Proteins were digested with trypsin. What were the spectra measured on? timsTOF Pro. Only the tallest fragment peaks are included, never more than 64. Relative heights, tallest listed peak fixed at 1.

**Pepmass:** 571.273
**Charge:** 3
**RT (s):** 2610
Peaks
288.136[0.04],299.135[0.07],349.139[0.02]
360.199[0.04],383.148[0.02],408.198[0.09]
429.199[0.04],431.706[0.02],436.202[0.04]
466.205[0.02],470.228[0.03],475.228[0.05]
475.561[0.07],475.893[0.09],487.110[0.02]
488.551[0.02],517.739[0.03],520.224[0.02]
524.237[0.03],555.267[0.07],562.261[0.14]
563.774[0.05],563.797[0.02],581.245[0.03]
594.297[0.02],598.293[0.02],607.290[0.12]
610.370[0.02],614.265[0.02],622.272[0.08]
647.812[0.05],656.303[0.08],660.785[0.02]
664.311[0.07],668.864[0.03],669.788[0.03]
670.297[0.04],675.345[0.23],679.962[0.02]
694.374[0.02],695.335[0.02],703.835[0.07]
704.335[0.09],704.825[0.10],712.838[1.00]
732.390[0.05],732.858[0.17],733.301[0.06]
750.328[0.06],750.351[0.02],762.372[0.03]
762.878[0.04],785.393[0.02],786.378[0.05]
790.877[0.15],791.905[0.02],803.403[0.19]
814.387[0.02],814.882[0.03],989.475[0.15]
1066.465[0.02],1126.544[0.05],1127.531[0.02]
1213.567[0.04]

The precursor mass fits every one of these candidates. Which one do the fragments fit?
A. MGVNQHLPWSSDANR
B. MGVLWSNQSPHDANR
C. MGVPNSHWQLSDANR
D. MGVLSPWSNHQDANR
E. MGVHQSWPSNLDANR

The answer is MGVPNSHWQLSDANR, option C.

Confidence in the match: 99%
Peak assignments:
- 288.136: b3
- 299.135: int(PNS)
- 360.199: y3
- 475.228: y4
- 475.561: y12^3
- 475.893: y12^3 isotope
- 555.267: y9-17^2
- 562.261: y5
- 563.774: y9^2
- 598.293: y10-18^2
- 607.290: y10^2
- 622.272: int(PNSHW)
- 664.311: y11^2
- 675.345: y6
- 703.835: y12-18^2
- 704.335: y12-17^2
- 712.838: y12^2
- 750.328: int(PNSHWQ)
- 762.372: y13^2
- 762.878: y13^2 isotope
- 785.393: y7-18
- 786.378: y7-17
- 790.877: y14^2
- 803.403: y7
- 989.475: y8
- 1126.544: y9
- 1213.567: y10